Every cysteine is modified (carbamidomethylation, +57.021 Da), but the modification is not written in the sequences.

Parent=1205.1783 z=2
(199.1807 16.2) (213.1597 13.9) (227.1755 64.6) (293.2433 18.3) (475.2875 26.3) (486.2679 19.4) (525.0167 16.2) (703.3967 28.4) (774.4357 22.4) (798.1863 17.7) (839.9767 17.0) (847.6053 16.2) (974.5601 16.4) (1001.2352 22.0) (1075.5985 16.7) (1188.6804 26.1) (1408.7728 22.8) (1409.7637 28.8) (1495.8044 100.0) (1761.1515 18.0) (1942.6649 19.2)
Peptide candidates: {"LLIVSTSSISGYITSLALDSLQK": "strong, 90%"}
Formula: C108H185N25O36
Calculated mass: 2408.3414 Da
Mass error: +0.3 ppm
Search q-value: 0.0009
Organism: Saccharomyces cerevisiae
Termini: one end was not made by the enzyme
Stretches of unproven order: I3-I9, G11-Y12, S15-L16, L18-D19, S20-K23
Matched peaks:
y4 475.2875
y6 703.3967
y7 774.4357
y9 974.5601
y10 1075.5985
y11 1188.6804
y13 1408.7728
y14 1495.8044
b2 227.1755
a2 199.1807
internal IV 213.1597

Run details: Organism(s): Saccharomyces cerevisiae. Sample details: material: affinity pull-down eluate. Proteins were digested with trypsin. Source instrument: Orbitrap Fusion Lumos. Fragment peaks have been charge-reduced to 1+ wherever their charge could be determined.